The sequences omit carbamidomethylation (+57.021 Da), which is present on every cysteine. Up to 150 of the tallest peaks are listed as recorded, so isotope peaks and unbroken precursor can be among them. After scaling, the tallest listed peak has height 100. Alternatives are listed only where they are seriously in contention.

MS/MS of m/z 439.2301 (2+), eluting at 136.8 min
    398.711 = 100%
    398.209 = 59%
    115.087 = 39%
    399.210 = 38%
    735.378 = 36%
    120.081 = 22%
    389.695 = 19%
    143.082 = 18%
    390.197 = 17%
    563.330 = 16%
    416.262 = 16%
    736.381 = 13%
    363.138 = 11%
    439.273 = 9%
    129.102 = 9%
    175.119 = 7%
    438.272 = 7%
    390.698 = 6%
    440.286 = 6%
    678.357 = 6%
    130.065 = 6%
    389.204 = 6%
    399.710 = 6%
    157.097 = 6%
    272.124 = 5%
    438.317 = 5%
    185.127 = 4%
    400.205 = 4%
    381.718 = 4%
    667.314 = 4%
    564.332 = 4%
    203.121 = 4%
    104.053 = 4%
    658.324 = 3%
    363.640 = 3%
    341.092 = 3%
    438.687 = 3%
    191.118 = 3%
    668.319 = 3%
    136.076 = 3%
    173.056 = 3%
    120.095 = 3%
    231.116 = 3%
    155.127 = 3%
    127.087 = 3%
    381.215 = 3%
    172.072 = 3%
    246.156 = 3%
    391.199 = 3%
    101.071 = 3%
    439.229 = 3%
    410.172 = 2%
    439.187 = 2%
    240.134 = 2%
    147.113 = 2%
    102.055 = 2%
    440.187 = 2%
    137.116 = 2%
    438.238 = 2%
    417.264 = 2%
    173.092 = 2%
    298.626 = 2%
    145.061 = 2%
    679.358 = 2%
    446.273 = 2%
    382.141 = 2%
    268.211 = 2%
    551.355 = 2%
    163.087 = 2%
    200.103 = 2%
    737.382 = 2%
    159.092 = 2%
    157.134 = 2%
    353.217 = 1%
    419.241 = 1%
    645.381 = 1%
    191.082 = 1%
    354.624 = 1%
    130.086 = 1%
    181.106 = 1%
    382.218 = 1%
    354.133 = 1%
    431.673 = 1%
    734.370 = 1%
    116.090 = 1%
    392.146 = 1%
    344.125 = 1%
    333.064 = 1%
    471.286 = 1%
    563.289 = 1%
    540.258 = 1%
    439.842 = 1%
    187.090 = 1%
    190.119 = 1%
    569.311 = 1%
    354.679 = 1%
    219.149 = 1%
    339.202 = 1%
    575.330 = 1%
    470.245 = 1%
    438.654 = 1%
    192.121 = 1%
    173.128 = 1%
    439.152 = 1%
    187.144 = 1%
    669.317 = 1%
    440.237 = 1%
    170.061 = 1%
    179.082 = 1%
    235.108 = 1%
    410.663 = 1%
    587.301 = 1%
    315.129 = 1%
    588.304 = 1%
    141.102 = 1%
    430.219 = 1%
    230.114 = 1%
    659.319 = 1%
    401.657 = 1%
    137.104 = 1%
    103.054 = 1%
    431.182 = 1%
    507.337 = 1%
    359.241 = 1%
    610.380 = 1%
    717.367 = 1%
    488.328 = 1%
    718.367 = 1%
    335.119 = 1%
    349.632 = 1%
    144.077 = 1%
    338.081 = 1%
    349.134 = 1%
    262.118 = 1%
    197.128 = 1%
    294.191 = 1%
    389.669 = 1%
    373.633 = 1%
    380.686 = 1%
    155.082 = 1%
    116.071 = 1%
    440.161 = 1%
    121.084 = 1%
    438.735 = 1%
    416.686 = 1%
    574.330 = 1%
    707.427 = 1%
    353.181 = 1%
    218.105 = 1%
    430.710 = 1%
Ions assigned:
m/z 175.119: y1
m/z 246.156: y2
m/z 359.241: y3
m/z 416.262: y4
m/z 563.330: y5
m/z 678.357: y6
m/z 735.378: y7
m/z 143.082: b1
m/z 200.103: b2
m/z 315.129: b3
m/z 717.367: y7-H2O
m/z 115.087: a1
m/z 439.229: p^2
m/z 120.081: F immonium
m/z 116.090: a1 iso1
m/z 121.084: F immonium iso1
m/z 417.264: y4 iso1
m/z 564.332: y5 iso1
m/z 679.358: y6 iso1
m/z 736.381: y7 iso1
m/z 737.382: y7 iso2
Rank 1: (carb)-VGDFGLAR
Confidence: very high
PTMs: carbamylation on the N-terminus | Calculated monoisotopic mass: 876.4454 Da | Error: +0.3 ppm | Share of listed intensity explained: 28% | Cleavages seen: 7 of 7 | Neutral mass: 876.446 Da | Order not shown by the fragments: none

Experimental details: The material is from Homo sapiens. Experimental condition: material: cells; strain: 143B.TK- and its rho0 derivative (mixed); method: SILAC labelling, Q Exactive; silac mix: rho0 cells versus parental 143B.TK- cells. The protease here was trypsin. Fragmentation was carried out by HCD.